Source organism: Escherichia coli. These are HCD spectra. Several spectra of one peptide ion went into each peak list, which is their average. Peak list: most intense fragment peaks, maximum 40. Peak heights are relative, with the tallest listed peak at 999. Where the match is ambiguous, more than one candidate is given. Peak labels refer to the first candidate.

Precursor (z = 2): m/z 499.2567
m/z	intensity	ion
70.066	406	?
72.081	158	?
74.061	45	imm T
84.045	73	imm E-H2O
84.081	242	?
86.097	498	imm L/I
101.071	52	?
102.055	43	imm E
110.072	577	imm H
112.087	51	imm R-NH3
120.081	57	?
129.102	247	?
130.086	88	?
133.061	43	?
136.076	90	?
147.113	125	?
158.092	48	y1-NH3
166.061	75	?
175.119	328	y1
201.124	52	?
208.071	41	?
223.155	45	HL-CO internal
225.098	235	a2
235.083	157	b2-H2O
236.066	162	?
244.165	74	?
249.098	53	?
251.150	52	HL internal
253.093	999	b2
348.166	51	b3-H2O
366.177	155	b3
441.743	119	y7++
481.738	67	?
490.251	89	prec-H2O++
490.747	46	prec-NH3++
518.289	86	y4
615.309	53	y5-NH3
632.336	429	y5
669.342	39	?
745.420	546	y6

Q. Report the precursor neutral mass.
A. The calculation (m/z − 1.00728) × 2 returns 996.499 Da.

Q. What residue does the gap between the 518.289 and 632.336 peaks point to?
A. Gap of 114.047 observed, consistent with residue mass 114.043 for asparagine (N).

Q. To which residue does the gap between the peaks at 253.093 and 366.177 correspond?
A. Between the peaks lies a gap of 113.084, matching leucine or isoleucine (L/I), for which the residue mass is 113.084.

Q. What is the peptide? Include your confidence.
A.
  DHLNTIER [confident]